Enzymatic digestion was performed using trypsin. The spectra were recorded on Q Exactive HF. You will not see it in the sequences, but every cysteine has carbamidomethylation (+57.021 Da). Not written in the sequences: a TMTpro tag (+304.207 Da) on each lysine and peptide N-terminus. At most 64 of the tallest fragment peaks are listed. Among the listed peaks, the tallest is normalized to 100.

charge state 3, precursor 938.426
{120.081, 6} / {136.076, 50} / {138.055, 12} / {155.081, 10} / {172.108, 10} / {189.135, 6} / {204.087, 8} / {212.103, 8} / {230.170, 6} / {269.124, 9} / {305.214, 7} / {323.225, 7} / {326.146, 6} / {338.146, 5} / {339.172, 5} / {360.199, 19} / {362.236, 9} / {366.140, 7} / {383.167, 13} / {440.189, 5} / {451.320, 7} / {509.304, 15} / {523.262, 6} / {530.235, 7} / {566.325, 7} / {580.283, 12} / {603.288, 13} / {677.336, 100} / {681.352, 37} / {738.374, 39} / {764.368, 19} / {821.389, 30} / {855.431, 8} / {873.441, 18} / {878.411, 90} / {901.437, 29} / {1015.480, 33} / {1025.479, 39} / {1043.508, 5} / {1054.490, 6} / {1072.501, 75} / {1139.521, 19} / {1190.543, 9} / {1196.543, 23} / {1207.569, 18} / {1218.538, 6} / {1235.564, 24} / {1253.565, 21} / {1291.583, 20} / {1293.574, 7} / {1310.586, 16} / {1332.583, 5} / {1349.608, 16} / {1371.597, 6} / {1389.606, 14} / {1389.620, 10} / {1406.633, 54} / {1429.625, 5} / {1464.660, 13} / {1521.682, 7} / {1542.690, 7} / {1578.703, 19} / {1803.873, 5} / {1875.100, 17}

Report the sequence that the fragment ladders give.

A precursor at m/z 938.426 with charge 3+ means a neutral mass of 2812.256 Da.

y ions read from the C-terminal end; the starting point is water plus a proton (19.018):
y 189.135: +170.117 = a mass that would fit A + V, or G + L/I
y 360.199: +171.064 = a mass that would fit G + N
y 523.262: +163.063 = Y
y 580.283: +57.021 = G
y 677.336: +97.053 = P
y 764.368: +87.032 = S
y 821.389: +57.021 = G
y 878.411: +57.022 = G
y 1025.479: +147.068 = F
y 1139.521: +114.042 = N
y 1196.543: +57.022 = G
y 1253.565: +57.022 = G
y 1310.586: +57.021 = G
y 1464.660: +154.074 = a mass that would fit G + P
y 1521.682: +57.022 = G
y 1578.703: +57.021 = G
Last y ion to whole peptide (MH+): 1234.56 = an unassigned stretch

Take a proton (1.007) as the start and read the b series from the N-terminus:
b1 362.236: +361.229 = G with the terminal +304.21
b2 509.304: +147.068 = F
b3 566.325: +57.021 = G
b4 681.352: +115.027 = D
b5 738.374: +57.022 = G
b6 901.437: +163.063 = Y
b7 1015.480: +114.043 = N
b8 1072.501: +57.021 = G
b9 1235.564: +163.063 = Y
b 1349.608: +114.044 = perhaps N, or G + G
b 1406.633: +57.025 = G

Between the cleavages of b 1406.633 and y 1310.586, by the precursor mass: 97.05 = P

Combined: GFGDGYNGYGGGPGGGNFGGSPGY{171.064}{170.117}. These steps give only the mass of each gap.

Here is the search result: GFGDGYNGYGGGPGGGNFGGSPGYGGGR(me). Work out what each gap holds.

GGG weighs 171.064, for the gap of 171.064.
R(me) weighs 170.117, for the gap of 170.117.
The peptide's calculated mass is 2812.255 Da.

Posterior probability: 90%
Ion assignments:
mz,ion
120.081,immonium F
136.076,immonium Y
155.081,internal GP
172.108,y1-NH3
189.135,y1
212.103,internal GGP
269.124,internal GGGP
305.214,cleaved tag
339.172,y7++
360.199,y4
362.236,b1
383.167,internal PGGGN
509.304,b2
523.262,y5
530.235,internal PGGGNF
566.325,b3
580.283,y6
677.336,y7
681.352,b4
738.374,b5
764.368,y8
821.389,y9
873.441,a6
878.411,y10
901.437,b6
1015.480,b7
1025.479,y11
1054.490,b8-H2O
1072.501,b8
1139.521,y12
1196.543,y13
1207.569,a9
1218.538,b9-NH3
1235.564,b9
1253.565,y14
1310.586,y15
1332.583,b11-NH3
1349.608,b11
1389.606,b12-NH3
1389.620,y16-H2O
1406.633,b12
1464.660,y17
1521.682,y18
1542.690,b14-H2O
1578.703,y19